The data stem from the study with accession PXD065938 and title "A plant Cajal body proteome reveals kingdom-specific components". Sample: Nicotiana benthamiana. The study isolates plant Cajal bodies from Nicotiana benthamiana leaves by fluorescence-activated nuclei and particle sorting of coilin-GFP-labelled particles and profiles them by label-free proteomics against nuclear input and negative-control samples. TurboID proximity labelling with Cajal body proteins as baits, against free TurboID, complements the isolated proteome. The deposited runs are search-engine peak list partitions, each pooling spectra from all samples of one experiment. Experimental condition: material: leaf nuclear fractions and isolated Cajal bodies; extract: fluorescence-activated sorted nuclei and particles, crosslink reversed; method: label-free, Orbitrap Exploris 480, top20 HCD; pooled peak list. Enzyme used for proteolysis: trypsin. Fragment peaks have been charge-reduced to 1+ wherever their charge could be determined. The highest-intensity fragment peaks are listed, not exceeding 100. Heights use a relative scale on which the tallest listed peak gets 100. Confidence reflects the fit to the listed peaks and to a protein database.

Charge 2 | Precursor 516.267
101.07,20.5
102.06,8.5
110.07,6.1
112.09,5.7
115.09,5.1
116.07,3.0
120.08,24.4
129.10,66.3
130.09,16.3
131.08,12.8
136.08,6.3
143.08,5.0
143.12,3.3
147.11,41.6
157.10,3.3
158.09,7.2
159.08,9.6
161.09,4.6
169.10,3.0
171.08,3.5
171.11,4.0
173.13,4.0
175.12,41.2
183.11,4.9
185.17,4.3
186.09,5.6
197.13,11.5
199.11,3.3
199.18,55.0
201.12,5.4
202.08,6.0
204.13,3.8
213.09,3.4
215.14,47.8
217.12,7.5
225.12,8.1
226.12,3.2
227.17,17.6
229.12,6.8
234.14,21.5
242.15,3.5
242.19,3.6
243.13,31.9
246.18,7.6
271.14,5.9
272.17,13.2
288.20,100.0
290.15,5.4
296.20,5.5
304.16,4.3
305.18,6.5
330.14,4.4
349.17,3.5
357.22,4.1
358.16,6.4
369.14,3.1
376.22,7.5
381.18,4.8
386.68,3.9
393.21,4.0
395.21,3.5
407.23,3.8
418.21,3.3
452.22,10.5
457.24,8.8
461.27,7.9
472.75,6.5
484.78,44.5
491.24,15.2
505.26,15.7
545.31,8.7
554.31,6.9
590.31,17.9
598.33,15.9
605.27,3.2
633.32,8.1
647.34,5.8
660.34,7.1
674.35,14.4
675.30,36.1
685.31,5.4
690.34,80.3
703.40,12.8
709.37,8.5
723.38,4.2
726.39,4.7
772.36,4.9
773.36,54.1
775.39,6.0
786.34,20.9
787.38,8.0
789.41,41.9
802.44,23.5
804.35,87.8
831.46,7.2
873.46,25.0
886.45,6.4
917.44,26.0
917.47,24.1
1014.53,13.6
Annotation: 147.11 y1 +K; 234.14 y2 +S; 461.27 y4 +NI; 598.33 y5 +H; 726.39 y6 +Q; 873.46 y7 +F; 472.75 y8++ +A; 159.08 b2 +SA; 685.31 b6; 129.10 y1-H2O; 130.09 y1-NH3; 217.12 y2-NH3; 709.37 y6-NH3; 131.08 a2; 101.07 immonium Q; 110.07 immonium H; 120.08 immonium F
Proposed peptide: SAFQHNISK
Est. probability: 90%
Modifications: none; Chemical formula: C45H70N14O14; Calculated mass: 1030.5196 Da; Backbone bonds with an ion: 8 of 8; Protein: Nuclear pore protein (NbNup93a, W6JPQ7); Location: 267-275; Precursor neutral mass: 1030.519 Da